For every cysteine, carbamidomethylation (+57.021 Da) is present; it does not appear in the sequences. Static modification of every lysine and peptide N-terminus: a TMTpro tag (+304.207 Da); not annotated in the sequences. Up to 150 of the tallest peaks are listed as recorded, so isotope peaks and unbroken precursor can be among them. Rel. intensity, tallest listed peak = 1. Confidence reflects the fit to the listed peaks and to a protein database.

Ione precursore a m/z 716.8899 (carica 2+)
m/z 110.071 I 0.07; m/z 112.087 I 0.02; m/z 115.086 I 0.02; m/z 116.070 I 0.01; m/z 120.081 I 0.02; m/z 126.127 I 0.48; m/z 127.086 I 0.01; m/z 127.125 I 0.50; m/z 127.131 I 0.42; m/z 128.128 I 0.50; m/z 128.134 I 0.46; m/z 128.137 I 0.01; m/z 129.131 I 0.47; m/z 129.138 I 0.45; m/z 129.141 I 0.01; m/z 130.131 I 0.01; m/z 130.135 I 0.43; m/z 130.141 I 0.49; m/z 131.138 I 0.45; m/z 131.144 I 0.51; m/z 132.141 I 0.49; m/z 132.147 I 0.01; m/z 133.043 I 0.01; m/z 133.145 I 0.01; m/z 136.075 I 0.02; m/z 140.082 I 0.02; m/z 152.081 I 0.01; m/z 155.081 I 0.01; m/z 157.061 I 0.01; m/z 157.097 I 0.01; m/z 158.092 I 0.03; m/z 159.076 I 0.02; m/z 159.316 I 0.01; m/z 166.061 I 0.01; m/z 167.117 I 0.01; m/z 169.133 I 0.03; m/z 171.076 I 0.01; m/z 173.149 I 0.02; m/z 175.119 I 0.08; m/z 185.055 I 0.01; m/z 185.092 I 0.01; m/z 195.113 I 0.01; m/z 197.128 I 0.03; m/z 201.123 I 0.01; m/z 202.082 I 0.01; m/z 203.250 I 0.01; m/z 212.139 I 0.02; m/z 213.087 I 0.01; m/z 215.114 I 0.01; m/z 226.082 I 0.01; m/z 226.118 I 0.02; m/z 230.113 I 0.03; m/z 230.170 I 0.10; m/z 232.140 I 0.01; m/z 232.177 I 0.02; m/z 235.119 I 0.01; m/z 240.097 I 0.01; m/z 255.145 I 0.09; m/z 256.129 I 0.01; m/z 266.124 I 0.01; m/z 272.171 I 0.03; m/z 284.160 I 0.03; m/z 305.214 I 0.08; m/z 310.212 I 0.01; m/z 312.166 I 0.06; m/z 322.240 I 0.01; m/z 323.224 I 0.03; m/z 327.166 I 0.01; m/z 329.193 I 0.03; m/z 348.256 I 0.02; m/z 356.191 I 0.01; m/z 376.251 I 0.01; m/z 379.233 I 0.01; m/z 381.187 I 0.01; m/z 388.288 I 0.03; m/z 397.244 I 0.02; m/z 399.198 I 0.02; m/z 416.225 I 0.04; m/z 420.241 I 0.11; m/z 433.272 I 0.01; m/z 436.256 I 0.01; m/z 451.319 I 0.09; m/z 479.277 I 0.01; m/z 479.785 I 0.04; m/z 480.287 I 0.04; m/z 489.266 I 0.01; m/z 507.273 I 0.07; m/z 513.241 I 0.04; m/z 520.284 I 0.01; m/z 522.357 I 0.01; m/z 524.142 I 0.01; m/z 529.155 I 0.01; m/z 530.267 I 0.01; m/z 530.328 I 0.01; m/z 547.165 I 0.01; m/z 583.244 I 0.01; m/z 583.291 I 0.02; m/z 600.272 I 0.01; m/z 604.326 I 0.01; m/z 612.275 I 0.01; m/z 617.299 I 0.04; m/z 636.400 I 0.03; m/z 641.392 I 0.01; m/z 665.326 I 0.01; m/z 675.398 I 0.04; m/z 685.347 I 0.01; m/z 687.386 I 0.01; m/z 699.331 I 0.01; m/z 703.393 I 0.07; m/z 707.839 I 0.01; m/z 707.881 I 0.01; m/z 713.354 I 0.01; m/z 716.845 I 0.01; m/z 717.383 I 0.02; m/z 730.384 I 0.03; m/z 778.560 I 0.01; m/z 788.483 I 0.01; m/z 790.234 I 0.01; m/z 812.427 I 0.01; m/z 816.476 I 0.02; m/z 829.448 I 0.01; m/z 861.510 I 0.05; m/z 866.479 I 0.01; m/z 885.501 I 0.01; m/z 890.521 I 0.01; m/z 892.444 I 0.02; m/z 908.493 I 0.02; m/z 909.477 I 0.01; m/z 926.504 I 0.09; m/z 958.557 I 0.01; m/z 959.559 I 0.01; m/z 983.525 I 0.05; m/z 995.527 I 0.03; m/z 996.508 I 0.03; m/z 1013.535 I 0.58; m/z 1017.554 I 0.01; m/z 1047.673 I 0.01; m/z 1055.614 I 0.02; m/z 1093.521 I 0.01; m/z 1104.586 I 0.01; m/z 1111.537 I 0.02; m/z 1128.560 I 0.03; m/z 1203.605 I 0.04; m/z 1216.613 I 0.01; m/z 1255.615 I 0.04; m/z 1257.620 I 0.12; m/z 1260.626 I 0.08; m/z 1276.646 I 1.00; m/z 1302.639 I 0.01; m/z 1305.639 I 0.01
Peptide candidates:
1. DSPVLSNSGPR [0.99]
PTMs: only the fixed ones; Calculated monoisotopic mass: 1431.7642 Da; Cleavages seen: 10 of 10; Precursor neutral mass: 1431.765 Da; Order not shown by the fragments: none
Matched peaks: 112.087 R-NH3 immonium; 126.127 tag reporter; 127.125 tag reporter; 127.131 tag reporter; 128.128 tag reporter; 128.134 tag reporter; 128.137 tag reporter; 129.131 tag reporter; 129.138 tag reporter; 129.141 tag reporter; 130.131 tag reporter; 130.135 tag reporter; 130.141 tag reporter; 131.138 tag reporter; 131.144 tag reporter; 132.141 tag reporter; 132.147 tag reporter; 133.145 tag reporter; 158.092 y_1-NH3; 175.119 y_1; 255.145 y_2-NH3; 272.171 y_2; 284.160 internal-SPV; 305.214 tag ion; 310.212 internal-PVL; 312.166 y_3-NH3; 329.193 y_3; 397.244 internal-SPVL; 399.198 y_4-NH3; 416.225 y_4; 420.241 b_1; 479.277 a_2; 489.266 b_2-H2O; 507.273 b_2; 513.241 y_5-NH3; 530.267 y_5; 600.272 y_6-NH3; 604.326 b_3; 617.299 y_6; 675.398 a_4; 703.393 b_4; 707.881 precursor-H2O++; 713.354 y_7-NH3; 730.384 y_7; 788.483 a_5; 812.427 y_8-NH3; 816.476 b_5; 829.448 y_8; 885.501 b_6-H2O; 908.493 y_9-H2O; 909.477 y_9-NH3; 926.504 y_9; 995.527 y_10-H2O; 996.508 y_10-NH3; 1013.535 y_10; 1017.554 b_7; 1104.586 b_8

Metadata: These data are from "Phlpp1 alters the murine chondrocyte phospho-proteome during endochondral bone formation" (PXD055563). Sample origin: Mus musculus. The sample: material: chondrocytes; extract: total protein (unenriched); fraction: 09. The digestion used trypsin. Note that the instrument was Orbitrap Fusion Lumos.